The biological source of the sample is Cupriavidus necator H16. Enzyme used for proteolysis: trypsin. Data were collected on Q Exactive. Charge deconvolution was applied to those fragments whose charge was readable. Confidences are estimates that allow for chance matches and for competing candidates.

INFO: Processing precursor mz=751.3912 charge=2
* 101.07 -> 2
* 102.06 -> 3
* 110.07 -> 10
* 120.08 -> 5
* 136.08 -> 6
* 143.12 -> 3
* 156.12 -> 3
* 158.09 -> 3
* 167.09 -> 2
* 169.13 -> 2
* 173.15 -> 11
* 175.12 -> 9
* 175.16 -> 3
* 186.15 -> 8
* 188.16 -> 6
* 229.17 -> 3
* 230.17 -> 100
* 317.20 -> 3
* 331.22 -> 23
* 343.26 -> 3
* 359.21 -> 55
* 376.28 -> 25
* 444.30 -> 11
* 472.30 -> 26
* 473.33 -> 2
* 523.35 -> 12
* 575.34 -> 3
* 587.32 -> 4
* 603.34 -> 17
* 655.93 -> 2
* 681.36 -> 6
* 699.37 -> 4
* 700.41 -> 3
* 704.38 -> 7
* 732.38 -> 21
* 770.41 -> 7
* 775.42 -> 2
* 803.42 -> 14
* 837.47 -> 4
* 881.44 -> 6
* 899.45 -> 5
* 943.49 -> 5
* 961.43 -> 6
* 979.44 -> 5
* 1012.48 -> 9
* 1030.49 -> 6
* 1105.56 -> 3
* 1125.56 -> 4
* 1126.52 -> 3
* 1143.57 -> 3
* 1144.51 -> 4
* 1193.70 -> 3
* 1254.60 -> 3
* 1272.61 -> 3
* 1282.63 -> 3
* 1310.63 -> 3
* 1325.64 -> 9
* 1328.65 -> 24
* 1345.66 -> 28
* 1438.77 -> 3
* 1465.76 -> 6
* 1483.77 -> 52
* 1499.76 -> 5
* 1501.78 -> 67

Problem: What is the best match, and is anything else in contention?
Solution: [TMT6plex]-EIM[Oxidation]EAC[Carbamidomethyl]FK[TMT6plex] (95%)

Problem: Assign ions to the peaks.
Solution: 102.06 [imm E], 120.08 [imm F], 230.17 [intact tag], 331.22 [a1], 359.21 [b1], 376.28 [y1], 444.30 [a2], 472.30 [b2], 523.35 [y2], 961.43 [b6-H2O], 979.44 [b6], 1012.48 [y6-H2O], 1030.49 [y6], 1125.56 [y7-H2O], 1126.52 [b7], 1143.57 [y7], 1501.78 [p]

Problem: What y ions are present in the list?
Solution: y1, y2, y6 and y7.

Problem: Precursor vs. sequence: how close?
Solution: Calculated m/z: 751.3934; error: -2.9 ppm.

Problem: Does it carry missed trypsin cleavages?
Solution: Count: 0.